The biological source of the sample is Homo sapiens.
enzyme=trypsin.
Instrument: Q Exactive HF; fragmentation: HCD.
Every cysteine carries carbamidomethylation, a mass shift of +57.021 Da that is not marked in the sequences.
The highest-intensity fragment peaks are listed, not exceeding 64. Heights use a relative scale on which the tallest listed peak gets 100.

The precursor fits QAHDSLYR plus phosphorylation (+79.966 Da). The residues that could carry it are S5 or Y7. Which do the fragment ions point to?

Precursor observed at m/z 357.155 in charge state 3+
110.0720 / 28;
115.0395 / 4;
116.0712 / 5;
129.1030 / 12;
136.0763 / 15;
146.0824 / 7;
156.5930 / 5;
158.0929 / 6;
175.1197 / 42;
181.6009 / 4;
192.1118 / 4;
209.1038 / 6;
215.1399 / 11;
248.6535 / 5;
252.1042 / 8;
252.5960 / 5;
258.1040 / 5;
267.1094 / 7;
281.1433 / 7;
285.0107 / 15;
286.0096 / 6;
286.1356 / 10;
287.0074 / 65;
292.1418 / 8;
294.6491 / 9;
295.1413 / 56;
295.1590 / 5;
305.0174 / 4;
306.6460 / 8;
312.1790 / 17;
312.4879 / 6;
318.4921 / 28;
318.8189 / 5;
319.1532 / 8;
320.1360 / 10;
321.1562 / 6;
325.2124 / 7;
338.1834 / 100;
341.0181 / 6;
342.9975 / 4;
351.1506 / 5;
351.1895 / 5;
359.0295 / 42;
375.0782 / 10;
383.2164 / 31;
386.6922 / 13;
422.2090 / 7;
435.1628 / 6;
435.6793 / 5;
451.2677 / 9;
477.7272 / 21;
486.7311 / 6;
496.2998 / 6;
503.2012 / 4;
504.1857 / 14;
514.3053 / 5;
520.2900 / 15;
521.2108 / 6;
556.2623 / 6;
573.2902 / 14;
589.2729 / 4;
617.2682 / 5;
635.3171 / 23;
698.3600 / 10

The ions y2 at 338.1834 and y3 at 451.2677 fit S5 and not Y7. The site is S5: QAHDS[Phospho]LYR.

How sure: very high
Peak labels: 175.12 = y1 +R, 338.18 = y2 +Y, 451.27 = y3 +L, 435.68 = y6^2 +HDS[Phospho], 158.09 = y1-NH3, 321.16 = y2-NH3, 520.29 = y4-H3PO4, 635.32 = y5-H3PO4, 386.69 = y6-H3PO4^2, 422.21 = y7-H3PO4^2, 319.15 = b3-H2O, 320.14 = b3-NH3, 435.16 = b4-NH3, 521.21 = b5-H3PO4, 351.15 = p-H2O^3, 110.07 = imm H, 136.08 = imm Y
Probable co-eluting peptide: KELSDIAHR/3 at m/z 356.87, with 312.18 = y2, 383.22 = y3, 496.30 = y4, 573.29 = b5, 698.36 = y6